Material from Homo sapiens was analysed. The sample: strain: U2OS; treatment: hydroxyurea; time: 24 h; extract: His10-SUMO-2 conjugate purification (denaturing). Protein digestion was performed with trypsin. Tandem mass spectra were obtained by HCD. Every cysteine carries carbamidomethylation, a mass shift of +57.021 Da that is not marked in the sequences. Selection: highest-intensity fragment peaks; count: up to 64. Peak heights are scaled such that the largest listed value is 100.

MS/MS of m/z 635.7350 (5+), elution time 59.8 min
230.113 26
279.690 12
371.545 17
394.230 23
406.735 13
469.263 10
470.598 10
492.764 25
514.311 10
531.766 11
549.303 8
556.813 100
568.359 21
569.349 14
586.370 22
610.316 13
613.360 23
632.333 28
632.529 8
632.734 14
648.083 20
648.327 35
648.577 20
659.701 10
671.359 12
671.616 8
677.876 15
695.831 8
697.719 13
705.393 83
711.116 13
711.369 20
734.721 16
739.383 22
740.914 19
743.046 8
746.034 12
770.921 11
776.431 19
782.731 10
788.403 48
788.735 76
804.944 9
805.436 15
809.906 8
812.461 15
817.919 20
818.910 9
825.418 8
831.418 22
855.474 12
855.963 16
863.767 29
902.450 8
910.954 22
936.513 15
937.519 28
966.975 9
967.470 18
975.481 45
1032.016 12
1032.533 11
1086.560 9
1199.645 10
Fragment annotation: 371.55 is y9^3, 394.23 is y6^2, 406.74 is b7^2, 556.81 is y9^2, 568.36 is b5-H2O, 586.37 is b5, 613.36 is y10^2, 632.33 is precursor-NH3^5, 632.53 is precursor-NH3^5 13C, 632.73 is precursor-NH3^5 13C2, 677.88 is y11^2, 739.38 is y17^3, 770.92 is y12^2, 788.40 is y18^3, 788.74 is y18^3 13C, 812.46 is b7, 817.92 is b13^2, 831.42 is y19^3, 863.77 is y20^3, 902.45 is b14-NH3^2, 910.95 is b14^2, 966.98 is b15-NH3^2, 967.47 is b15-NH3^2 13C, 975.48 is b15^2, 1032.02 is b16^2
Top candidate: KRTLSPEFNERFEWELPLDEAQRRK (prob. 90%)
Modified residues: none | Molecular formula: C141H220N42O42 | Calculated monoisotopic mass: 3173.6370 Da | Precursor error: +0.5 ppm | Bonds covered: 9 of 24 | Taxon: Homo sapiens | Precursor neutral mass: 3173.639 Da | Stretches of unproven order: K1-S5, N9-E13, P17-D19, E20-K25